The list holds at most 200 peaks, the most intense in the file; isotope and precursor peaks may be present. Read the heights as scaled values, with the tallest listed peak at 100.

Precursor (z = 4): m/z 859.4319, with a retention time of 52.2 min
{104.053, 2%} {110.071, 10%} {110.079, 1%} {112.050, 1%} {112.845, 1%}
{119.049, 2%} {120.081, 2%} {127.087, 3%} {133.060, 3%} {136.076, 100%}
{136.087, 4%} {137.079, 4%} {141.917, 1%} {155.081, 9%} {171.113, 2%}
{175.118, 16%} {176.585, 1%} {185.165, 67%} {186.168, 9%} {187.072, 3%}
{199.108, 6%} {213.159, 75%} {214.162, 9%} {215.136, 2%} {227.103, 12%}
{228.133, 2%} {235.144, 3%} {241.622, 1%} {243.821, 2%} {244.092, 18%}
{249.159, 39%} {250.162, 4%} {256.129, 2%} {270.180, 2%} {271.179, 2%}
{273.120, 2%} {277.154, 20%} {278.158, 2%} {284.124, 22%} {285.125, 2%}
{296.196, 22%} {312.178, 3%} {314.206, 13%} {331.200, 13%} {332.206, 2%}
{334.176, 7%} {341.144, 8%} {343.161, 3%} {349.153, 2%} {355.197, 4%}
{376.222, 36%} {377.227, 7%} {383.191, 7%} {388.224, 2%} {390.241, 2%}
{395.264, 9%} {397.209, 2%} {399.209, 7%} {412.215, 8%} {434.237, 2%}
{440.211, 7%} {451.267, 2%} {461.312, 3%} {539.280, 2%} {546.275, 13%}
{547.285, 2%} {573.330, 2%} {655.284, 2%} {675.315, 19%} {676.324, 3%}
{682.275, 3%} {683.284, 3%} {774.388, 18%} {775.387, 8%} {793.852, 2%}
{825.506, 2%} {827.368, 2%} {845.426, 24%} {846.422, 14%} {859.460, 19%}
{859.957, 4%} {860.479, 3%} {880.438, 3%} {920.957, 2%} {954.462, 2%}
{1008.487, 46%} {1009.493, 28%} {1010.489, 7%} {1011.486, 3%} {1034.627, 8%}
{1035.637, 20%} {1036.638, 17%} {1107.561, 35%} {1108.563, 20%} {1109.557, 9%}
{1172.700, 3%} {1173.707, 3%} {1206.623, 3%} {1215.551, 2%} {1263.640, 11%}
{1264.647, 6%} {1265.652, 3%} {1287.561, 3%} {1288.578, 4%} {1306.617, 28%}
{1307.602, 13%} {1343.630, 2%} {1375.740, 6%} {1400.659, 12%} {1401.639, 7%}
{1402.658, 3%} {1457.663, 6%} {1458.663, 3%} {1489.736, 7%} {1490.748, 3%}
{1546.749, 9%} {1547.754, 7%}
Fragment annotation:
175.118	y1 +R
312.178	y2 +H
399.209	y3 +S
546.275	y4 +F
675.315	y5 +E
774.388	y6 +V
845.426	y7 +A
1008.487	y8 +Y
1107.561	y9 +V
1263.640	y11 +GV
1489.736	y13 +PE
1546.749	y14 +G
213.159	b2 +VL
376.222	b3 +Y
1206.623	b13
185.165	a2
127.087	GP-CO internal
155.081	GP internal
171.113	LG internal
187.072	EG internal
199.108	PE-CO internal
227.103	PE internal
228.133	LGG internal
249.159	LY-CO internal
273.120	GGAS internal
277.154	LY internal
284.124	GPE internal
334.176	YLG internal
341.144	GPEG internal
383.191	PEGV internal
390.241	LYL internal
397.209	IGPE internal
104.053	immonium M
110.071	immonium H
120.081	immonium F
136.076	immonium Y
137.079	immonium Y iso1
186.168	a2 iso1
214.162	b2 iso1
250.162	LY-CO internal iso1
278.158	LY internal iso1
285.125	GPE internal iso1
377.227	b3 iso1
676.324	y5 iso1
775.387	y6 iso1
1009.493	y8 iso1
1010.489	y8 iso2
1011.486	y8 iso3
1108.563	y9 iso1
1109.557	y9 iso2
1264.647	y11 iso1
1265.652	y11 iso2
1490.748	y13 iso1
1547.754	y14 iso1
Ranked matches:
  VLYLGGASGTTVSHVSDMIGPEGVVYAVEFSHR (confidence 0.90)
PTMs: none
Molecular formula: C153H236N40O48S
Theoretical neutral mass: 3433.6976 Da
Precursor error: +0.2 ppm
Bonds covered: 15 of 32

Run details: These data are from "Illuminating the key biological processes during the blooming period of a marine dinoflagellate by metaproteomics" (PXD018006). The sample was sourced from Prorocentrum donghaiense. The digest was prepared with trypsin. The peptide ions were fragmented by HCD; the mass spectrometer was Q Exactive HF.